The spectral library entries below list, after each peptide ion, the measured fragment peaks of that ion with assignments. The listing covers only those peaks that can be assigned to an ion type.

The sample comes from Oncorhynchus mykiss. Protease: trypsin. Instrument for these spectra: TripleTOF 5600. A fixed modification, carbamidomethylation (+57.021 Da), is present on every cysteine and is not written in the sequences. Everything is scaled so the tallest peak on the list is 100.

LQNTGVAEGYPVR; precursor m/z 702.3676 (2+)
1162.584, 100% y11;
791.394, 88% y7;
242.149, 35% b2;
720.365, 29% y6;
354.213, 23% y3-NH3;
225.127, 17% b2-NH3;
371.247, 17% y3;
1048.552, 17% y10;
890.459, 12% y8
Posterior probability: 99%

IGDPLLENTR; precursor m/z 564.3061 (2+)
842.472, 100% y7;
632.340, 52% y5;
1014.523, 43% y9;
421.742, 32% y7(2+);
745.428, 30% y6;
519.255, 26% y4;
957.498, 19% y8;
286.139, 13% b3;
211.145, 13% internal PL;
383.194, 7% b4;
609.352, 6% b6;
390.204, 4% y3;
555.307, 4% parent-H2O(2+);
825.451, 4% y7-NH3;
276.163, 2% y2
Posterior probability: 99%

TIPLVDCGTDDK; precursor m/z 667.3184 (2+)
1119.500, 100% y10;
909.350, 68% y8;
810.287, 47% y7;
695.267, 28% y6;
262.142, 28% y2;
425.237, 22% internal PLVD;
957.464, 9% b9;
215.143, 6% b2
Posterior probability: 99%

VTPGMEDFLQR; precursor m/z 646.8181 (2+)
546.758, 100% y9(2+);
995.476, 36% y8;
938.446, 28% y7;
563.319, 23% y4;
201.124, 14% b2;
303.177, 14% y2
Posterior probability: 98%